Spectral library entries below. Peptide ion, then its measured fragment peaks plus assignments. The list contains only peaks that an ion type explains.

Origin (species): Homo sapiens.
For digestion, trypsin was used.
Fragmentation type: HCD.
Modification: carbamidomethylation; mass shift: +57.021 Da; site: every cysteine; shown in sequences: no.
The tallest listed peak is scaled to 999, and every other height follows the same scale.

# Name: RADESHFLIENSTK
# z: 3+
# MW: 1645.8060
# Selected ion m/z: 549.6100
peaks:
m/z=110.07; rel_int=964; assignment=imm H
m/z=120.08; rel_int=654; assignment=imm F
m/z=129.10; rel_int=999; assignment=y(1)-H2O
m/z=130.09; rel_int=464; assignment=y(1)-NH3
m/z=147.11; rel_int=654; assignment=y(1)
m/z=225.10; rel_int=80; assignment=int. SH
m/z=230.15; rel_int=61; assignment=y(2)-H2O
m/z=233.16; rel_int=95; assignment=int. FL-CO
m/z=248.16; rel_int=117; assignment=y(2)
m/z=261.16; rel_int=95; assignment=int. FL
m/z=335.19; rel_int=114; assignment=y(3)
m/z=343.17; rel_int=226; assignment=b(3)
m/z=348.66; rel_int=118; assignment=b(6)(2+)
m/z=422.19; rel_int=79; assignment=b(7)(2+)
m/z=444.22; rel_int=97; assignment=a(4)
m/z=449.24; rel_int=214; assignment=y(4)
m/z=472.21; rel_int=243; assignment=b(4)
m/z=478.73; rel_int=69; assignment=b(8)(2+)
m/z=531.25; rel_int=138; assignment=a(5)
m/z=541.24; rel_int=173; assignment=b(5)-H2O
m/z=559.25; rel_int=731; assignment=b(5)
m/z=578.28; rel_int=280; assignment=y(5)
m/z=668.31; rel_int=118; assignment=a(6)
m/z=691.36; rel_int=517; assignment=y(6)
m/z=696.31; rel_int=702; assignment=b(6)
m/z=804.45; rel_int=554; assignment=y(7)
m/z=951.52; rel_int=345; assignment=y(8)
m/z=956.46; rel_int=77; assignment=b(8)
Confidence in the match: high, 99%

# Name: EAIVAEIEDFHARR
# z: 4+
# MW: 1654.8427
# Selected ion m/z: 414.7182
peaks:
m/z=110.07; rel_int=306; assignment=imm H
m/z=112.09; rel_int=171; assignment=imm R-NH3
m/z=120.08; rel_int=614; assignment=imm F
m/z=143.12; rel_int=365; assignment=int. VA-CO
m/z=157.13; rel_int=133; assignment=int. AI-CO
m/z=171.11; rel_int=329; assignment=int. VA
m/z=173.09; rel_int=535; assignment=a(2)
m/z=175.12; rel_int=938; assignment=y(1)
m/z=183.08; rel_int=253; assignment=b(2)-H2O
m/z=185.13; rel_int=103; assignment=int. AI
m/z=185.16; rel_int=274; assignment=int. IV-CO
m/z=201.09; rel_int=999; assignment=b(2)
m/z=213.16; rel_int=137; assignment=int. IV
m/z=215.14; rel_int=279; assignment=int. EI-CO
m/z=243.14; rel_int=108; assignment=int. EI
m/z=245.08; rel_int=86; assignment=int. ED
m/z=284.20; rel_int=104; assignment=int. AIV
m/z=285.13; rel_int=117; assignment=int. FH
m/z=296.16; rel_int=476; assignment=b(3)-H2O
m/z=300.16; rel_int=216; assignment=int. VAE
m/z=314.17; rel_int=541; assignment=b(3)
m/z=343.70; rel_int=343; assignment=y(5)(2+)
m/z=358.16; rel_int=83; assignment=int. IED
m/z=385.24; rel_int=303; assignment=y(3)-NH3
m/z=395.23; rel_int=603; assignment=b(4)-H2O
m/z=401.21; rel_int=107; assignment=y(6)(2+)
m/z=402.26; rel_int=139; assignment=y(3)
m/z=456.28; rel_int=99; assignment=a(5)
m/z=465.73; rel_int=358; assignment=y(7)(2+)
m/z=466.27; rel_int=155; assignment=b(5)-H2O
m/z=484.28; rel_int=160; assignment=b(5)
m/z=522.28; rel_int=376; assignment=y(4)-NH3
m/z=577.79; rel_int=89; assignment=y(9)-H2O(2+)
m/z=586.80; rel_int=93; assignment=y(9)(2+)
m/z=613.32; rel_int=122; assignment=b(6)
m/z=622.31; rel_int=117; assignment=y(10)(2+)
m/z=669.36; rel_int=95; assignment=y(5)-NH3
m/z=913.43; rel_int=100; assignment=y(7)-NH3
Confidence in the match: high, 99%